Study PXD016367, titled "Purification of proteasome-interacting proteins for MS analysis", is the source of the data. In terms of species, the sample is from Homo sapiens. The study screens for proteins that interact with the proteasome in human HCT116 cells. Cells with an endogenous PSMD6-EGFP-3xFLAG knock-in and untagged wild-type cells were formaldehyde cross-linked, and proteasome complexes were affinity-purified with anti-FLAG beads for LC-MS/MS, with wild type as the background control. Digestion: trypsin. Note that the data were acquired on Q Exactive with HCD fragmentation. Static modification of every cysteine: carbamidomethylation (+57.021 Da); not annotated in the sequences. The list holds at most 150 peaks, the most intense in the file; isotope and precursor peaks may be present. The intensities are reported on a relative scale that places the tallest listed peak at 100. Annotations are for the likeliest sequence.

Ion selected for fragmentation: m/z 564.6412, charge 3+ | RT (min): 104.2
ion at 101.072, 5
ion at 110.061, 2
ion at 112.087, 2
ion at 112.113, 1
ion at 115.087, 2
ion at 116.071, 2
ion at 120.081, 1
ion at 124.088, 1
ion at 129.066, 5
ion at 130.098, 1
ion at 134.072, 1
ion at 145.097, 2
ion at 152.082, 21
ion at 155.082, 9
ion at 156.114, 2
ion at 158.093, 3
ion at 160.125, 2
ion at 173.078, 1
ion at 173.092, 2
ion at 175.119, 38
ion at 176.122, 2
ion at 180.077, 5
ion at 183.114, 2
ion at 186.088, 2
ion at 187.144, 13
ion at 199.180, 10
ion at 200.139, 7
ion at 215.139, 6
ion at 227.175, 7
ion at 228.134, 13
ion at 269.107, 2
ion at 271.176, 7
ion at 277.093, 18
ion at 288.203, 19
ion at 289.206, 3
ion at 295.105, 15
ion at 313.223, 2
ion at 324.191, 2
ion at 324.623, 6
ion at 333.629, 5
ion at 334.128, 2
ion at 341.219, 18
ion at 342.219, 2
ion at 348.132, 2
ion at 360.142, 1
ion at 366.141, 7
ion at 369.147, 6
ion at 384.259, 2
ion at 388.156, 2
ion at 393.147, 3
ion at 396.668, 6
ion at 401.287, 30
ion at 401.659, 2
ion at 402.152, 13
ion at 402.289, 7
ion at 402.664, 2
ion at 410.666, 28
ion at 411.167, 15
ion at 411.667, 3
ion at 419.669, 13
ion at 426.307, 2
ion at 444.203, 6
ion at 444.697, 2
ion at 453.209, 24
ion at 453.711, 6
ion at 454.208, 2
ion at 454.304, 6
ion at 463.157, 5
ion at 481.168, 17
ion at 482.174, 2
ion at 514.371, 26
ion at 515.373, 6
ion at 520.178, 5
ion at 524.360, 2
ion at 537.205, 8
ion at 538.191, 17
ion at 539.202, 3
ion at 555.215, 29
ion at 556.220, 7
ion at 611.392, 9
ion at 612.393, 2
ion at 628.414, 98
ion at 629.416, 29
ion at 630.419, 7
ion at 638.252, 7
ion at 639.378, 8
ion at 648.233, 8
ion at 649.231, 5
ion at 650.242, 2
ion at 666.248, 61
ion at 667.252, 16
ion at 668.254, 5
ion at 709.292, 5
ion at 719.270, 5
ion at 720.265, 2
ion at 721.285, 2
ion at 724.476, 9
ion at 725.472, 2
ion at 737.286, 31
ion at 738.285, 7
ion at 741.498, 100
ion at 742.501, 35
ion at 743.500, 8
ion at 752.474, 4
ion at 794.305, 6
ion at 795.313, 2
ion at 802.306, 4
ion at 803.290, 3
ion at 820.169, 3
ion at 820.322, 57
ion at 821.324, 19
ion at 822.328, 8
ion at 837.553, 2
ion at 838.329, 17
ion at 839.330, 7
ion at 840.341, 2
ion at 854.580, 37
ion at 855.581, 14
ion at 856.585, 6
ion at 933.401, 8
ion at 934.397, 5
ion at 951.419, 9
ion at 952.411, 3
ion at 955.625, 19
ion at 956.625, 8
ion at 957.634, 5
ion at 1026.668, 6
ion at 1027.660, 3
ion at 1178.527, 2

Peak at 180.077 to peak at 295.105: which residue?
The residue mass of aspartate (D) is 115.027, which matches the gap of 115.028.

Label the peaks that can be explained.
m/z 175.119: y1+
m/z 288.203: y2+
m/z 401.287: y3+
m/z 514.371: y4+
m/z 628.414: y5+
m/z 741.498: y6+
m/z 854.580: y7+
m/z 955.625: y8+
m/z 1026.668: y9+
m/z 180.077: b1+
m/z 295.105: b2+
m/z 366.141: b3+
m/z 481.168: b4+
m/z 538.191: b5+
m/z 666.248: b6+
m/z 333.629: b6++
m/z 737.286: b7+
m/z 369.147: b7++
m/z 838.329: b8+
m/z 419.669: b8++
m/z 951.419: b9+
m/z 158.093: y1-NH3+
m/z 271.176: y2-NH3+
m/z 384.259: y3-NH3+
m/z 611.392: y5-NH3+
m/z 724.476: y6-NH3+
m/z 837.553: y7-NH3+
m/z 277.093: b2-H2O+
m/z 348.132: b3-H2O+
m/z 463.157: b4-H2O+
m/z 520.178: b5-H2O+
m/z 648.233: b6-H2O+
m/z 324.623: b6-H2O++
m/z 719.270: b7-H2O+
m/z 360.142: b7-H2O++
m/z 820.322: b8-H2O+
m/z 410.666: b8-H2O++
m/z 933.401: b9-H2O+
m/z 152.082: a1+
m/z 638.252: a6+
m/z 709.292: a7+
m/z 145.097: int. AT-CO
m/z 155.082: int. AT-H2O
m/z 173.092: int. AT
m/z 186.088: int. GQ
m/z 187.144: int. TL-CO
m/z 199.180: int. LL-CO
m/z 200.139: int. LN-CO
m/z 215.139: int. TL
m/z 227.175: int. LL
m/z 228.134: int. LN
m/z 341.219: int. LLN
m/z 454.304: int. LLNL
m/z 101.072: immonium Q
m/z 112.087: immonium R-NH3
m/z 176.122: y1+ iso1
m/z 289.206: y2+ iso1
m/z 334.128: b6++ iso1
m/z 342.219: int. LLN iso1
m/z 402.289: y3+ iso1
m/z 411.167: b8-H2O++ iso1
m/z 411.667: b8-H2O++ iso2
m/z 482.174: b4+ iso1
m/z 515.373: y4+ iso1
m/z 612.393: y5-NH3+ iso1
m/z 629.416: y5+ iso1
m/z 630.419: y5+ iso2
m/z 649.231: b6-H2O+ iso1
m/z 667.252: b6+ iso1
m/z 668.254: b6+ iso2
m/z 738.285: b7+ iso1
m/z 742.501: y6+ iso1
m/z 743.500: y6+ iso2
m/z 821.324: b8-H2O+ iso1
m/z 822.328: b8-H2O+ iso2
m/z 839.330: b8+ iso1
m/z 840.341: b8+ iso2
m/z 855.581: y7+ iso1
m/z 856.585: y7+ iso2
m/z 934.397: b9-H2O+ iso1
m/z 956.625: y8+ iso1
m/z 957.634: y8+ iso2

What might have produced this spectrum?
1. [+42.0106]-HDADGQATLLNLLLR 85%
2. another sequence or form 15%

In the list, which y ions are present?
y1, y2, y3, y4, y5, y6, y7, y8 and y9.

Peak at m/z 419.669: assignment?
The signal at m/z 419.669 corresponds to b8++, namely the first 8 residues (HDADGQAT), charge 2+.

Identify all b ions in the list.
b1, b2, b3, b4, b5, b6, b7, b8 and b9.

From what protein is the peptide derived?
26S proteasome non-ATPase regulatory subunit 3 (PSMD3, O43242), residues 242 to 256.